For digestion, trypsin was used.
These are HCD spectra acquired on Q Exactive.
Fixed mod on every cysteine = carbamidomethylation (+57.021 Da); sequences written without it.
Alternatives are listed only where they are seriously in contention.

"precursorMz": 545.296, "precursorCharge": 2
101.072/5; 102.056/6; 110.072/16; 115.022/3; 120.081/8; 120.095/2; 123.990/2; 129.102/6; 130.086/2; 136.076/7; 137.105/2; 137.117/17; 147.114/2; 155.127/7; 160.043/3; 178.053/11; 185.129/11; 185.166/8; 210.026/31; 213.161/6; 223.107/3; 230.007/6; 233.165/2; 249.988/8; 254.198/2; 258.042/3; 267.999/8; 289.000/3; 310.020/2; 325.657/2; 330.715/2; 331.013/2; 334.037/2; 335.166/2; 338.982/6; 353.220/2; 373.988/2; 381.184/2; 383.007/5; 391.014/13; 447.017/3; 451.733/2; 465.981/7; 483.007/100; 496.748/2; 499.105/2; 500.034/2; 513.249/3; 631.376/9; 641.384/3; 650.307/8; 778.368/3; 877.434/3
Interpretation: VLVQHCPAR[Label:13C(6)15N(4)] (leaning)
Peak labels:
ion	m/z
immonium Q	101.07
immonium H	110.07
y1	185.13
a2	185.17
b2	213.16
y5²⁺	325.66
y3	353.22
y4	513.25
y5	650.31
y6	778.37
y7	877.43